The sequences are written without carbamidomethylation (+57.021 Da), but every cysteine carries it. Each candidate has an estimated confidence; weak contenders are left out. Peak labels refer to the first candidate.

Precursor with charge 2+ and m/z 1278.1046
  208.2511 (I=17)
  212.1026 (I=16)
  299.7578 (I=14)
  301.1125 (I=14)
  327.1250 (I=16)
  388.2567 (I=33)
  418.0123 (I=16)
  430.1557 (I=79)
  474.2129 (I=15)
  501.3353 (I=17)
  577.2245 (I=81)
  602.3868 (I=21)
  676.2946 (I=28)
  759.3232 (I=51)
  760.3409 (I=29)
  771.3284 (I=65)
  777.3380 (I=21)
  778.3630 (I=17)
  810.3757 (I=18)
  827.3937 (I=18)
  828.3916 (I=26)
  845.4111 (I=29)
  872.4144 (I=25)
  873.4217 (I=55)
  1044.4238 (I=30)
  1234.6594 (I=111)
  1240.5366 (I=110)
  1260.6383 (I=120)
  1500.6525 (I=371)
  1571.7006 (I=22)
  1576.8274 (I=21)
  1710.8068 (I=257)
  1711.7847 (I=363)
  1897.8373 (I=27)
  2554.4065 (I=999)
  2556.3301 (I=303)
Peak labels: [(771.3284, "y5"), (827.3937, "b8-H2O"), (828.3916, "b8-NH3"), (845.4111, "b8"), (1044.4238, "y8"), (1240.5366, "y10"), (1500.6525, "y12"), (1710.8068, "y14")]
Top candidate: GTIATTNWPLPYPVTGDSCYWR, toss-up, 60%
Precursor neutral mass: 2554.195 Da

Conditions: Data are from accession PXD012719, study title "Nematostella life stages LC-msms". Taxonomy: Nematostella vectensis. The study compares proteomes, especially toxin abundances, across life stages of the sea anemone Nematostella vectensis. Unfertilized eggs (4 replicates) were re-run separately from other stages to avoid carry-over of abundant adult toxins, and one adult female sample was re-run for comparability with the earlier dataset. Cleavage enzyme: trypsin. Data were collected on Q Exactive. The peak lists were processed by MaxQuant, which moves fragments of known charge to their 1+ m/z.